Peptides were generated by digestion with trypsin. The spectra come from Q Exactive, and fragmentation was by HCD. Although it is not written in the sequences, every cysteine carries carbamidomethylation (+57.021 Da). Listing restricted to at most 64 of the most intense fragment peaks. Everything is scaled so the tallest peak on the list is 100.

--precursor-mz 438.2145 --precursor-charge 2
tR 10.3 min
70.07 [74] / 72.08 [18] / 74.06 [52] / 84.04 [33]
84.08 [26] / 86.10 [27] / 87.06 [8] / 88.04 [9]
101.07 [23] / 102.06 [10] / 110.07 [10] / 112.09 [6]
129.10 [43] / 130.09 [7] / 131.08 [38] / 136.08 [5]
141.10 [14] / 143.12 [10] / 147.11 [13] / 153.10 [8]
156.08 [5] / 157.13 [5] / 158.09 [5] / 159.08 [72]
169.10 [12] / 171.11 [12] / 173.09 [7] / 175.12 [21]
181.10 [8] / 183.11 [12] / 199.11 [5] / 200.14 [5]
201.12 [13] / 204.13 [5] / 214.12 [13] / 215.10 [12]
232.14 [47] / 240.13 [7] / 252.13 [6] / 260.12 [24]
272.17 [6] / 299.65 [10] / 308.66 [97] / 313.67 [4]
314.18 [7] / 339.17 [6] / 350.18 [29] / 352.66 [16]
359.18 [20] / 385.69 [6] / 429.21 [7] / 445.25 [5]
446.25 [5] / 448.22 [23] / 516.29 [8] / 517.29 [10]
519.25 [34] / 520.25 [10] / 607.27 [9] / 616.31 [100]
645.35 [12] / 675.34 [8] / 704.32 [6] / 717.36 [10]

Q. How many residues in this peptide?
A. It contains 9 residues.

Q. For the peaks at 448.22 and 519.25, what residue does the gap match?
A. The gap amounts to 71.03; the matching residue is alanine (A) at residue mass 71.04.

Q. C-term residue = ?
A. Residue: arginine (R).

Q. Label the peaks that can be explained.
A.
175.12 y1+
232.14 y2+
448.22 y4+
519.25 y5+
616.31 y6+
308.66 y6++
717.36 y7+
359.18 y7++
159.08 b2+
260.12 b3+
158.09 y1-NH3+
299.65 y6-H2O++
350.18 y7-H2O++
385.69 y8-H2O++
339.17 b4-H2O+
131.08 a2+
429.21 p-H2O++
141.10 int PA-CO
169.10 int PA
171.11 int TP-CO
173.09 int AT
181.10 int TP-H2O
199.11 int TP
70.07 imm(P)
74.06 imm(T)
88.04 imm(D)
112.09 imm(R-NH3)

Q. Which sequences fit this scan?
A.
1. SATPATDGR - confident

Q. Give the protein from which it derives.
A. CaM kinase-like vesicle-associated protein (Camkv, Q3UHL1), residues 436 to 444.

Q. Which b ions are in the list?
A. b2 and b3.

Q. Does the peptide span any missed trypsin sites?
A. Missed sites: 0.